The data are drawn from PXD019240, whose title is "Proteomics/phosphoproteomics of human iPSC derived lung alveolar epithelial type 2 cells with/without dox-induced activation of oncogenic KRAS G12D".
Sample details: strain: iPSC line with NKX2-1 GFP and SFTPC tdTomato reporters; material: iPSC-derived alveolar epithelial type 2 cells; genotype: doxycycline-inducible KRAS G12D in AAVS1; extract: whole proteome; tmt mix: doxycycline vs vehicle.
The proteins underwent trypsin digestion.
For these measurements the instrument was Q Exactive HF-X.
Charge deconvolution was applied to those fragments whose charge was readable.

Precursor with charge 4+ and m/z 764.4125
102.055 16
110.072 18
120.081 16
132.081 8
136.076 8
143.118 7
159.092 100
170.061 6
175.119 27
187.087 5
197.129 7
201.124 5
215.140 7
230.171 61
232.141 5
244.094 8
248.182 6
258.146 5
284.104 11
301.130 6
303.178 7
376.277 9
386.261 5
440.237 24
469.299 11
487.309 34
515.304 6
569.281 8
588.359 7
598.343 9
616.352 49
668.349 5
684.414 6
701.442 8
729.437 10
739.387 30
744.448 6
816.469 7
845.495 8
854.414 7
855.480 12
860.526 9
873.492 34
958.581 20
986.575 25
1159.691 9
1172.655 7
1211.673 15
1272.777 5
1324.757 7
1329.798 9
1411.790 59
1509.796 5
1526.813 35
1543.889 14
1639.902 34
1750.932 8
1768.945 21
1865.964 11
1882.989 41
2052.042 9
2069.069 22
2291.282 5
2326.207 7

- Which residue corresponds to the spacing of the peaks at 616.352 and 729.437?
  The match is leucine or isoleucine (L/I): gap 113.085, residue mass 113.084.

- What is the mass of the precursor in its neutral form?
  (m/z − 1.00728) × 4 = 3053.621 Da.

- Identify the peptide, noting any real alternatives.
  EK(+229.16)EISGLWNELDSLK(+229.16)DAVEHQR - 0.95

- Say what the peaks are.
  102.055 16 a1+
110.072 18 immonium H
120.081 16 unknown
132.081 8 unknown
136.076 8 unknown
143.118 7 unknown
159.092 100 immonium W
170.061 6 unknown
175.119 27 y1+
187.087 5 unknown
197.129 7 unknown
201.124 5 int IS
215.140 7 unknown
230.171 61 whole tag
232.141 5 unknown
244.094 8 int NE
248.182 6 unknown
258.146 5 int ISG
284.104 11 unknown
301.130 6 int WN
303.178 7 y2+
376.277 9 unknown
386.261 5 unknown
440.237 24 y3+
469.299 11 b2-H2O+
487.309 34 b2+
515.304 6 unknown
569.281 8 y4+
588.359 7 a3+
598.343 9 b3-H2O+
616.352 49 b3+
668.349 5 y5+
684.414 6 unknown
701.442 8 a4+
729.437 10 b4+
739.387 30 y6+
744.448 6 unknown
816.469 7 b5+
845.495 8 a6+
854.414 7 y7+
855.480 12 b6-H2O+
860.526 9 unknown
873.492 34 b6+
958.581 20 a7+
986.575 25 b7+
1159.691 9 unknown
1172.655 7 b8+
1211.673 15 y8+
1272.777 5 unknown
1324.757 7 y9+
1329.798 9 unknown
1411.790 59 y10+
1509.796 5 y11-NH3+
1526.813 35 y11+
1543.889 14 unknown
1639.902 34 y12+
1750.932 8 y13-H2O+
1768.945 21 y13+
1865.964 11 y14-NH3+
1882.989 41 y14+
2052.042 9 y15-NH3+
2069.069 22 y15+
2291.282 5 unknown
2326.207 7 y18+